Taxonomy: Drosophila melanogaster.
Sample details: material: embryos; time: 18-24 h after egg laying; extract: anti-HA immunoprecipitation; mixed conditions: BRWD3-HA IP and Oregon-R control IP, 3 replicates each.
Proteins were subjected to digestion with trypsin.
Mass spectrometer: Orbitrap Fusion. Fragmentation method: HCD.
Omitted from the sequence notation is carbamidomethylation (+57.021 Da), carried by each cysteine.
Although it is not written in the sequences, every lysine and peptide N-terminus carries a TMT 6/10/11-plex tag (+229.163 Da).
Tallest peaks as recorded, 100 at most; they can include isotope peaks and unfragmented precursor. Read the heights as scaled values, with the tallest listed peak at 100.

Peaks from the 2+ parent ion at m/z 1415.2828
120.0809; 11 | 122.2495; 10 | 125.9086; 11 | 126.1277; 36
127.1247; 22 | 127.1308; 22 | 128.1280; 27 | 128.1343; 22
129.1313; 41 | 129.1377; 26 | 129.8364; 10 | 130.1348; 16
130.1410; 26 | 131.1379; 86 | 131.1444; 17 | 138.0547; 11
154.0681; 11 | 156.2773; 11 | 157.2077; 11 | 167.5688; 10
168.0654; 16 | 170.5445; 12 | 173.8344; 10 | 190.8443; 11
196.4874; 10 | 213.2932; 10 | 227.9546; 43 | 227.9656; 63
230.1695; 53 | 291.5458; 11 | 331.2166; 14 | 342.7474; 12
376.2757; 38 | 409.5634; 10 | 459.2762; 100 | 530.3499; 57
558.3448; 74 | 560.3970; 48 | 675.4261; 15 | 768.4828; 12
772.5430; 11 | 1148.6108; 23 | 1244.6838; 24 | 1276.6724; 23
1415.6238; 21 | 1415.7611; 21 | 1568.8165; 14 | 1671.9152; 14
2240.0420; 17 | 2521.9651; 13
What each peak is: 376.2757 (y1+), 560.3970 (y3+), 675.4261 (y4+), 1148.6108 (y8+), 1276.6724 (y9+), 331.2166 (b1+), 459.2762 (b2+), 558.3448 (b3+), 768.4828 (b5+), 1244.6838 (b9+), 530.3499 (a3+), 120.0809 (immonium F), 230.1695 (intact tag), 126.1277 (tag reporter), 127.1247 (tag reporter), 127.1308 (tag reporter), 128.1280 (tag reporter), 128.1343 (tag reporter), 129.1313 (tag reporter), 129.1377 (tag reporter), 130.1348 (tag reporter), 130.1410 (tag reporter), 131.1379 (tag reporter), 131.1444 (tag reporter)
Rank 1: TQVPLTNFNPVLQWSAEDALK
Confidence in the match: 0.99
Elemental formula: C124[13C]8H207N29[15N]2O37; Monoisotopic mass: 2828.5478 Da; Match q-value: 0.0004; Observed mass: 2828.551 Da; Order not shown by the fragments: P4-L5, T6-N9, P10-L12, W14-E17, A19-L20